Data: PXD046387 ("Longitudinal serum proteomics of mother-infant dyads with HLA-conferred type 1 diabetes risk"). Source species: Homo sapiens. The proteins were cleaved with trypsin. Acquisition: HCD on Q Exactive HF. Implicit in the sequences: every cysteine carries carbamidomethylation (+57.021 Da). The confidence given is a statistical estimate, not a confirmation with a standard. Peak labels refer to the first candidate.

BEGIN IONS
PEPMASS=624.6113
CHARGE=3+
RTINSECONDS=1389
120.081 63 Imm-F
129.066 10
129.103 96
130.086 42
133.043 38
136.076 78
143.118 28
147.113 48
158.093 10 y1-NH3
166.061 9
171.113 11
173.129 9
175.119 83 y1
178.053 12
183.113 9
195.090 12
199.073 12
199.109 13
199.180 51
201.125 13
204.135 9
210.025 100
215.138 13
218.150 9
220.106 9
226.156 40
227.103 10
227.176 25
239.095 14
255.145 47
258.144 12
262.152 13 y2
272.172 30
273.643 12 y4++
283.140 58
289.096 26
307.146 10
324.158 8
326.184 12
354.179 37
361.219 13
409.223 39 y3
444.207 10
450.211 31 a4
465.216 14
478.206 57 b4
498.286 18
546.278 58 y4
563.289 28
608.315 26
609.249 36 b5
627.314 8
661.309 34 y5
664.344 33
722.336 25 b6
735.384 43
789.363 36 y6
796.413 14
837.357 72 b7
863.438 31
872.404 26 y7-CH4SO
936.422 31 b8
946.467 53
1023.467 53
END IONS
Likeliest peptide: [-17.0265]-QQTHMLDVM[+15.9949]QDHFSR, 99%
PTMs: cyclisation to pyroglutamate on the N-terminus and oxidation on M9; Formula: C78H118N24O26S2; Monoisotopic mass: 1870.8091 Da; Share of listed intensity explained: 32%; Bonds covered: 11 of 14; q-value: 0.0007; Protein: Clusterin (CLU, P10909); Measured neutral mass: 1870.812 Da; Order taken from the database: Q1-H4
Probable second peptide in the scan: LICQATGFSPR (2+, m/z 625.32): 227.176 = b2; 272.172 = y2; 664.344 = y6; 735.384 = y7; 863.438 = y8; 1023.467 = y9